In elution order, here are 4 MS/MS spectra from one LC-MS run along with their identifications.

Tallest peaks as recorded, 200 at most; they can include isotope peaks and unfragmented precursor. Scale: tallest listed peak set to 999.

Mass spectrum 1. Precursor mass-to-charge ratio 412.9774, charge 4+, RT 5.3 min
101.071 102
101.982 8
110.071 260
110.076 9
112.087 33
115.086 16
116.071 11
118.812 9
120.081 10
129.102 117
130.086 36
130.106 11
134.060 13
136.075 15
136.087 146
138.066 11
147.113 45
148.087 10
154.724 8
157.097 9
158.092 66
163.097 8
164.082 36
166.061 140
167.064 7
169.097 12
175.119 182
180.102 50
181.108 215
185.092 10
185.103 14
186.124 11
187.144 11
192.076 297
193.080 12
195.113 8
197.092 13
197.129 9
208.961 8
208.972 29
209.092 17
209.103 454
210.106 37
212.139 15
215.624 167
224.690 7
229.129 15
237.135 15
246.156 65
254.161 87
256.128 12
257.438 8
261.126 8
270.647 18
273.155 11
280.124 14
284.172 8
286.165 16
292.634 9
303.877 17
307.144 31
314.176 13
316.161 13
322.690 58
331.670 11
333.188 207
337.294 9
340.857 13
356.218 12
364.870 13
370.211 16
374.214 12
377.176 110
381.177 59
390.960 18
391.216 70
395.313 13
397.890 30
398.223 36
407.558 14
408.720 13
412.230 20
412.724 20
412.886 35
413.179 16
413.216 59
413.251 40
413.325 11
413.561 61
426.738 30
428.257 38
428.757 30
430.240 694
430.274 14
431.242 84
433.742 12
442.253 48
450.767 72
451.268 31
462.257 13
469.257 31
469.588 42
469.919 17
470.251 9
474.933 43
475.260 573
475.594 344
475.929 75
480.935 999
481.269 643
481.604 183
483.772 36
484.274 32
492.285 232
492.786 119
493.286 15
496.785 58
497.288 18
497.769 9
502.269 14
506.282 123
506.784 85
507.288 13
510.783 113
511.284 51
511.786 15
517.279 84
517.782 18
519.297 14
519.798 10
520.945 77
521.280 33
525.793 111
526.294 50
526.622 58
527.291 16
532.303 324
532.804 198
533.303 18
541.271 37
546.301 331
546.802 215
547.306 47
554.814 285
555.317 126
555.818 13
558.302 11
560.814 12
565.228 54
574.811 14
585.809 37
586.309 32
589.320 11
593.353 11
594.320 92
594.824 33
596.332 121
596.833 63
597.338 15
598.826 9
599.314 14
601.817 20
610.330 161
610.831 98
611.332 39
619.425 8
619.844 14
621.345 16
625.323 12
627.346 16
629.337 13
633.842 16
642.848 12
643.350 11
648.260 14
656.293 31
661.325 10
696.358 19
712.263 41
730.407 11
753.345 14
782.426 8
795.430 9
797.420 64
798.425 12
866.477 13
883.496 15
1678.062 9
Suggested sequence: AHPRHPRPAAQPSAR
Match confidence: confident
Competing matches: n/a
Modifications: none
Backbone bonds with an ion: 12 of 14
Source protein: Mitochondrial carrier homolog 1 (MTCH1, Q9NZJ7)
Protein's organism: Homo sapiens
Precursor neutral mass: 1647.880 Da
Ions assigned: 175.119 is y1, 246.156 is y2, 333.188 is y3, 430.240 is y4, 215.624 is y4++, 558.302 is y5, 629.337 is y6, 797.420 is y8, 525.793 is y10++, 594.320 is y11++, 480.935 is y13+++, 526.622 is y14+++, 209.103 is b2, 462.257 is b4, 599.314 is b5, 426.738 is b7++, 475.260 is b8++, 510.783 is b9++, 340.857 is b9+++, 546.301 is b10++, 610.330 is b11++, 158.092 is y1-NH3, 229.129 is y2-NH3, 316.161 is y3-NH3, 412.230 is y4-H2O, 541.271 is y5-NH3, 270.647 is y5-H2O++, 517.279 is y10-NH3++, 585.809 is y11-NH3++, 502.269 is b9-NH3++, 601.817 is b11-NH3++, 181.108 is a2, 408.720 is precursor-NH3++++, 157.097 is PS-CO internal, 169.097 is PA internal, 185.092 is PS internal, 254.161 is PR internal, 256.128 is PSA internal, 493.286 is PRPAA internal, 621.345 is PRPAAQ internal, 101.071 is imm Q, 110.071 is imm H, 112.087 is imm R-NH3, 210.106 is b2 isotope, 431.242 is y4 isotope, 481.269 is y13+++ isotope, 481.604 is y13+++ 2nd isotope, 511.284 is b9++ isotope, 511.786 is b9++ 2nd isotope, 517.782 is y10-NH3++ isotope, 526.294 is y10++ isotope, 546.802 is b10++ isotope, 547.306 is b10++ 2nd isotope, 586.309 is y11-NH3++ isotope, 594.824 is y11++ isotope, 610.831 is b11++ isotope, 611.332 is b11++ 2nd isotope, 798.425 is y8 isotope

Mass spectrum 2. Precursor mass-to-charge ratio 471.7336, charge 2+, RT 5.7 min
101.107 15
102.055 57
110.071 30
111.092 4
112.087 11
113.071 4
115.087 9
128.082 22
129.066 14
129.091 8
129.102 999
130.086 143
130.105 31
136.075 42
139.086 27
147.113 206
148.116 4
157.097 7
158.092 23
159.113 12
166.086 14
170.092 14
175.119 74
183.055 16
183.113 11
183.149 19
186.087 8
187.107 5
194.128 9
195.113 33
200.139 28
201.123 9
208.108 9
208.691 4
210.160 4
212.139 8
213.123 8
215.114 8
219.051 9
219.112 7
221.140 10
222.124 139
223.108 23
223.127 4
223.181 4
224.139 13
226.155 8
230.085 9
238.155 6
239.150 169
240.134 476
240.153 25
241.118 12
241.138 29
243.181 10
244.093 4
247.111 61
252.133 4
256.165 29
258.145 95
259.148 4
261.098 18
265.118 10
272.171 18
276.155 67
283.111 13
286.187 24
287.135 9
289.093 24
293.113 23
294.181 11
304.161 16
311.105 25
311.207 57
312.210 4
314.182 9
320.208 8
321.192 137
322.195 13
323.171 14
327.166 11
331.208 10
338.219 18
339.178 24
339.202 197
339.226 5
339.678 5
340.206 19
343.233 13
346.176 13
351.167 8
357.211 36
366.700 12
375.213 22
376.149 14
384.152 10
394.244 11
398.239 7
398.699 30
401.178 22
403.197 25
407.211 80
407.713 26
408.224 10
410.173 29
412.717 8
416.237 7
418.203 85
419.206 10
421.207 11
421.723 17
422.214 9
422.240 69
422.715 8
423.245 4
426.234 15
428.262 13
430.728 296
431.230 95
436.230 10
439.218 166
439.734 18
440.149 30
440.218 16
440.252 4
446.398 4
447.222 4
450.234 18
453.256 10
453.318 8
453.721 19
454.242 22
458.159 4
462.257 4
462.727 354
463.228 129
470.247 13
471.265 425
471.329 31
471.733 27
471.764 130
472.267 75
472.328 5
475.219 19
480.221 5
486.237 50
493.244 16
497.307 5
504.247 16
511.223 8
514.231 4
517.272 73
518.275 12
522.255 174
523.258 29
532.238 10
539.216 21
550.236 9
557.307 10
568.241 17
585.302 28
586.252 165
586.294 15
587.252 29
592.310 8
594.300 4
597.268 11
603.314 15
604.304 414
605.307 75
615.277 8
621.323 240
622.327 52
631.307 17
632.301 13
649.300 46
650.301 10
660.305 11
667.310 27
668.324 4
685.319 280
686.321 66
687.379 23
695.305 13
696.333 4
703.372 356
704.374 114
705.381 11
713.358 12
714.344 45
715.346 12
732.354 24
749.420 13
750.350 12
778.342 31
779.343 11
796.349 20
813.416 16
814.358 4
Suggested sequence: EKVM(+15.99)YEK
Match confidence: confident
Competing matches: n/a
Modifications: oxidation on M4
Backbone bonds with an ion: 6 of 6
Source protein: Tubulin-specific chaperone A (TBCA, O75347)
Protein's organism: Homo sapiens
Precursor neutral mass: 941.453 Da
Ions assigned: 147.113 is y1, 276.155 is y2, 439.218 is y3, 586.252 is y4, 685.319 is y5, 813.416 is y6, 407.211 is y6++, 258.145 is b2, 357.211 is b3, 504.247 is b4, 667.310 is b5, 796.349 is b6, 129.102 is y1-H2O, 130.086 is y1-NH3, 421.207 is y3-H2O, 522.255 is y4-CH4SO, 568.241 is y4-H2O, 621.323 is y5-CH4SO, 749.420 is y6-CH4SO, 375.213 is y6-CH4SO++, 398.699 is y6-NH3++, 240.134 is b2-H2O, 241.118 is b2-NH3, 339.202 is b3-H2O, 440.252 is b4-CH4SO, 486.237 is b4-H2O, 603.314 is b5-CH4SO, 649.300 is b5-H2O, 732.354 is b6-CH4SO, 778.342 is b6-H2O, 102.055 is a1, 439.734 is precursor-CH4SO++, 462.727 is precursor-H2O++, 471.733 is precursor++, 410.173 is VM(+15.99)Y internal, 440.149 is M(+15.99)YE internal, 539.216 is VM(+15.99)YE internal, 101.107 is imm K, 136.075 is imm Y, 130.105 is y1-H2O isotope, 148.116 is y1 isotope, 241.138 is b2-H2O isotope, 259.148 is b2 isotope, 340.206 is b3-H2O isotope, 407.713 is y6++ isotope, 440.218 is y3 isotope, 463.228 is precursor-H2O++ isotope, 523.258 is y4-CH4SO isotope, 587.252 is y4 isotope, 622.327 is y5-CH4SO isotope, 650.301 is b5-H2O isotope, 686.321 is y5 isotope, 779.343 is b6-H2O isotope

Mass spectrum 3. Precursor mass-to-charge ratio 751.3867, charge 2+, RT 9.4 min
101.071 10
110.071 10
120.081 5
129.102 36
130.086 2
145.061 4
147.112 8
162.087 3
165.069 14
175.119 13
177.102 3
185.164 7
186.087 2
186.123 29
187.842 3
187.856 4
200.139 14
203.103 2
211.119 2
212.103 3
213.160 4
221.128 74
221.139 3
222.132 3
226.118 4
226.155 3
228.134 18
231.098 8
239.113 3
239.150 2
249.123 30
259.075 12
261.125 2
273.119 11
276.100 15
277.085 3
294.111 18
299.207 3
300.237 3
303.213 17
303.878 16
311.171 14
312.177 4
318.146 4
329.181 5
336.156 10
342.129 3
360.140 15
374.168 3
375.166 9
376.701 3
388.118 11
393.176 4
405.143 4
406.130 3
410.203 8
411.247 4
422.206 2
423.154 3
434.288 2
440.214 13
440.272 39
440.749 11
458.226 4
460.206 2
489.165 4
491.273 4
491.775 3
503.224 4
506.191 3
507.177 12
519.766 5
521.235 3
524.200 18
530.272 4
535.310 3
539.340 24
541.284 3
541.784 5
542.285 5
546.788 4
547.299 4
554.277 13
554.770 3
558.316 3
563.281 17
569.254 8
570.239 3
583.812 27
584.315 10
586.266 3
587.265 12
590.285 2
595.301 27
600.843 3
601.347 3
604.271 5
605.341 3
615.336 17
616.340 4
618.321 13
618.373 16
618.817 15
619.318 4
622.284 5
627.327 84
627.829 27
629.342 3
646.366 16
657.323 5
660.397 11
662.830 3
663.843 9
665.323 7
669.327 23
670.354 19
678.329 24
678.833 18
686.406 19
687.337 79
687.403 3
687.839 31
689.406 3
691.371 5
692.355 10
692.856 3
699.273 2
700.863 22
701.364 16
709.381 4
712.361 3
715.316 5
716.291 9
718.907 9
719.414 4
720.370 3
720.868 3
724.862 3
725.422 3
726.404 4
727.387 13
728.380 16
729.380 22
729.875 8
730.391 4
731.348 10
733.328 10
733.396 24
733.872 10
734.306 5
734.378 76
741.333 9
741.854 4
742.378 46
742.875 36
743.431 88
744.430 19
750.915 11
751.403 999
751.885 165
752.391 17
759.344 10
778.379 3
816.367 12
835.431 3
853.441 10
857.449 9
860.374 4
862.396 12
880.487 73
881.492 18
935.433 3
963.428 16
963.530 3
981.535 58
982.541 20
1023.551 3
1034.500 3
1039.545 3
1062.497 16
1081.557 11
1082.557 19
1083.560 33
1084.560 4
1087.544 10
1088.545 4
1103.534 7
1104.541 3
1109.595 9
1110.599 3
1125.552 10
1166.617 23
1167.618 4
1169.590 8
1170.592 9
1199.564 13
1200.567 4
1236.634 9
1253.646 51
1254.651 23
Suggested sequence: TFSGQTHGFVHRK
Match confidence: confident
Competing matches: n/a
Modifications: none
Backbone bonds with an ion: 12 of 12
Source protein: Carboxymethylenebutenolidase homolog (CMBL, Q96DG6)
Protein's organism: Homo sapiens
Precursor neutral mass: 1500.759 Da
Ions assigned: 147.112 is y1, 303.213 is y2, 440.272 is y3, 539.340 is y4, 686.406 is y5, 743.431 is y6, 880.487 is y7, 440.749 is y7++, 981.535 is y8, 491.273 is y8++, 1109.595 is y9, 1166.617 is y10, 583.812 is y10++, 1253.646 is y11, 627.327 is y11++, 700.863 is y12++, 249.123 is b2, 336.156 is b3, 393.176 is b4, 521.235 is b5, 622.284 is b6, 759.344 is b7, 816.367 is b8, 963.428 is b9, 1062.497 is b10, 1199.564 is b11, 678.329 is b12++, 129.102 is y1-H2O, 130.086 is y1-NH3, 726.404 is y6-NH3, 963.530 is y8-H2O, 546.788 is y9-NH3++, 618.321 is y11-H2O++, 618.817 is y11-NH3++, 692.355 is y12-NH3++, 318.146 is b3-H2O, 375.166 is b4-H2O, 503.224 is b5-H2O, 604.271 is b6-H2O, 741.333 is b7-H2O, 669.327 is b12-H2O++, 221.128 is a2, 731.348 is a7, 935.433 is a9, 1034.500 is a10, 742.378 is precursor-H2O++, 145.061 is SG internal, 186.087 is GQ internal, 211.119 is TH-CO internal, 239.113 is TH internal, 273.119 is SGQ internal, 374.168 is SGQT internal, 101.071 is imm Q, 110.071 is imm H, 120.081 is imm F, 222.132 is a2 isotope, 491.775 is y8++ isotope, 584.315 is y10++ isotope, 619.318 is y11-NH3++ isotope, 627.829 is y11++ isotope, 678.833 is b12++ isotope, 687.403 is y5 isotope, 692.856 is y12-NH3++ isotope, 701.364 is y12++ isotope, 742.875 is precursor-H2O++ isotope, 744.430 is y6 isotope, 881.492 is y7 isotope, 982.541 is y8 isotope, 1110.599 is y9 isotope, 1167.618 is y10 isotope, 1200.567 is b11 isotope, 1254.651 is y11 isotope

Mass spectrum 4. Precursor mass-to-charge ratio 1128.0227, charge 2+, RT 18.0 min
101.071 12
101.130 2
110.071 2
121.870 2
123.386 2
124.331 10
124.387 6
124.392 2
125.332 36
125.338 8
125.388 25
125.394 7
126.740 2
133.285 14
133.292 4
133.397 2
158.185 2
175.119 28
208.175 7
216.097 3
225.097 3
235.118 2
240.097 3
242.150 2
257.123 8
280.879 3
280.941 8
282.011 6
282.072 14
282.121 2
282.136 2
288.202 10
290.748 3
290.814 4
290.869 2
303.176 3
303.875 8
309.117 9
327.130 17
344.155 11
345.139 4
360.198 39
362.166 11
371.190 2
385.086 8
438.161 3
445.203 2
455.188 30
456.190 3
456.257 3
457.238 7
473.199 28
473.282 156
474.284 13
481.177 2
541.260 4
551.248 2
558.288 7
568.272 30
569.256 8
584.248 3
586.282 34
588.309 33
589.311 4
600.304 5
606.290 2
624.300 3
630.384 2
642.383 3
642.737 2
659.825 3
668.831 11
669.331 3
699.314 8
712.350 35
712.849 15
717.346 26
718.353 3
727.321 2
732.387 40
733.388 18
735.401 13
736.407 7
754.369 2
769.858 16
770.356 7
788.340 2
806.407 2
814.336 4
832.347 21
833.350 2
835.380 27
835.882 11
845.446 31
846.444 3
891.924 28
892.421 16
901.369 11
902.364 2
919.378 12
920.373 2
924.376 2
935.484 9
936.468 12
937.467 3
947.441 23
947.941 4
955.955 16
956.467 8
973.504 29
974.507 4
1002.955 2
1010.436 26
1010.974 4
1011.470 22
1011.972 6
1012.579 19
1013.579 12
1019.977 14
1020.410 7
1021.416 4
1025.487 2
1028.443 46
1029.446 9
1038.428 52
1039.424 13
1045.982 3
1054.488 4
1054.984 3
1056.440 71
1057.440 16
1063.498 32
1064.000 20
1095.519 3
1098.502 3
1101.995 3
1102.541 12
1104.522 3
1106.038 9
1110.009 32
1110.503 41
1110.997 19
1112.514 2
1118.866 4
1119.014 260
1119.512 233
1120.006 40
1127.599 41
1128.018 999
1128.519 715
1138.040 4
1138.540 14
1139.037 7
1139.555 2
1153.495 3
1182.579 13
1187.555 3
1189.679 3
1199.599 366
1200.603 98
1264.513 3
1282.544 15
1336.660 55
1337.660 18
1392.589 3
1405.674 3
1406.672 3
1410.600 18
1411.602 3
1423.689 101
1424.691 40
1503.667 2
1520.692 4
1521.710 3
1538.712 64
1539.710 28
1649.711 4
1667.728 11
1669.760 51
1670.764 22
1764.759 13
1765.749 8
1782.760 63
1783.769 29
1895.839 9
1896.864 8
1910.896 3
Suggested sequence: ESQQLMDSHPEQKEDIGQR
Match confidence: confident
Competing matches: n/a
Modifications: none
Backbone bonds with an ion: 17 of 18
Source protein: Spectrin beta chain, erythrocytic (SPTB, P11277)
Protein's organism: Homo sapiens
Precursor neutral mass: 2254.031 Da
Ions assigned: 175.119 is y1, 303.176 is y2, 360.198 is y3, 473.282 is y4, 588.309 is y5, 717.346 is y6, 845.446 is y7, 973.504 is y8, 1102.541 is y9, 1199.599 is y10, 600.304 is y10++, 1336.660 is y11, 668.831 is y11++, 1423.689 is y12, 712.350 is y12++, 1669.760 is y14, 835.380 is y14++, 891.924 is y15++, 1910.896 is y16, 955.955 is y16++, 1019.977 is y17++, 1063.498 is y18++, 345.139 is b3, 473.199 is b4, 586.282 is b5, 832.347 is b7, 919.378 is b8, 1056.440 is b9, 1153.495 is b10, 1282.544 is b11, 1410.600 is b12, 1667.728 is b14, 1782.760 is b15, 1895.839 is b16, 456.257 is y4-NH3, 1182.579 is y10-NH3, 659.825 is y11-H2O++, 1405.674 is y12-H2O, 1406.672 is y12-NH3, 947.441 is y16-NH3++, 1010.974 is y17-H2O++, 1011.470 is y17-NH3++, 1054.488 is y18-H2O++, 327.130 is b3-H2O, 455.188 is b4-H2O, 568.272 is b5-H2O, 569.256 is b5-NH3, 699.314 is b6-H2O, 814.336 is b7-H2O, 901.369 is b8-H2O, 1038.428 is b9-H2O, 1264.513 is b11-H2O, 1392.589 is b12-H2O, 1520.692 is b13-H2O, 1649.711 is b14-H2O, 1764.759 is b15-H2O, 445.203 is a4, 558.288 is a5, 1028.443 is a9, 1119.014 is precursor-H2O++, 1128.018 is precursor++, 216.097 is SQ internal, 225.097 is SH internal, 235.118 is HP internal, 242.150 is QL internal, 257.123 is QQ internal, 344.155 is SQQ internal, 457.238 is SQQL internal, 727.321 is PEQKED internal, 101.071 is imm Q, 110.071 is imm H, 456.190 is b4-H2O isotope, 474.284 is y4 isotope, 589.311 is y5 isotope, 669.331 is y11++ isotope, 712.849 is y12++ isotope, 718.353 is y6 isotope, 833.350 is b7 isotope, 835.882 is y14++ isotope, 846.444 is y7 isotope, 892.421 is y15++ isotope, 920.373 is b8 isotope, 947.941 is y16-NH3++ isotope, 974.507 is y8 isotope, 1011.972 is y17-NH3++ isotope, 1029.446 is a9 isotope, 1039.424 is b9-H2O isotope, 1054.984 is y18-H2O++ isotope, 1057.440 is b9 isotope, 1064.000 is y18++ isotope, 1119.512 is precursor-H2O++ isotope, 1120.006 is precursor-H2O++ 2nd isotope, 1128.519 is precursor++ isotope, 1200.603 is y10 isotope, 1337.660 is y11 isotope, 1411.602 is b12 isotope, 1424.691 is y12 isotope, 1670.764 is y14 isotope, 1765.749 is b15-H2O isotope, 1783.769 is b15 isotope

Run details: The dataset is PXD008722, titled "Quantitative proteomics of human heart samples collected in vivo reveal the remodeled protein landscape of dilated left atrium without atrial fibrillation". The sample was taken from Homo sapiens. Sample conditions: material: right atrium biopsy; clinical group: mitral valve regurgitation; fraction: 8. Peptides were produced with trypsin as the protease. MS instrument: Q Exactive | fragmentation: HCD.